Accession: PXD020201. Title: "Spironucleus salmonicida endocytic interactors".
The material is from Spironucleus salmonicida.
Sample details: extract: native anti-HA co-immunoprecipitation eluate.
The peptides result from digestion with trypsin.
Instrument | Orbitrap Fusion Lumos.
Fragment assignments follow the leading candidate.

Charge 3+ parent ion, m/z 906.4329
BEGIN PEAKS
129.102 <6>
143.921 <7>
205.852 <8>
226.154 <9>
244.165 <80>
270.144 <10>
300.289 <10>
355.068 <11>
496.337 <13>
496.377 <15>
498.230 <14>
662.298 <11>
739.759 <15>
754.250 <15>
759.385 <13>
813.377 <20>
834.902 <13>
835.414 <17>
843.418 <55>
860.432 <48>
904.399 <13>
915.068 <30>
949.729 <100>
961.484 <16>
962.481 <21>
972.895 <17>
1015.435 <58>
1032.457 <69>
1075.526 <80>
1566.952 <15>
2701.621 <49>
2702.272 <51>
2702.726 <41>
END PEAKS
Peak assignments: 244.17: y2, 759.39: y7, 860.43: y8, 961.48: y9, 1075.53: y10, 843.42: y16²⁺, 662.30: b6, 904.40: b8, 1032.46: b9, 129.10: y1-H2O, 226.15: y2-H2O, 834.90: y16-NH3²⁺, 962.48: y18-H2O²⁺, 1015.44: b9-NH3, 813.38: b15-NH3²⁺, 270.14: int PAT, 498.23: int PATNN
Candidate: SSEKTENQQPATNNLNTTDTEAVPK [fairly high]
PTMs: none; Precursor error: -0.7 ppm; Explained intensity: 56%; Bonds covered: 8 of 24; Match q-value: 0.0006; From protein: Kinase (SS50377_17803, V6LDD9); Protein positions: 494-518; Order not shown by the fragments: S1-E6, N7-Q8, P10-L15, D19-V23, P24-K25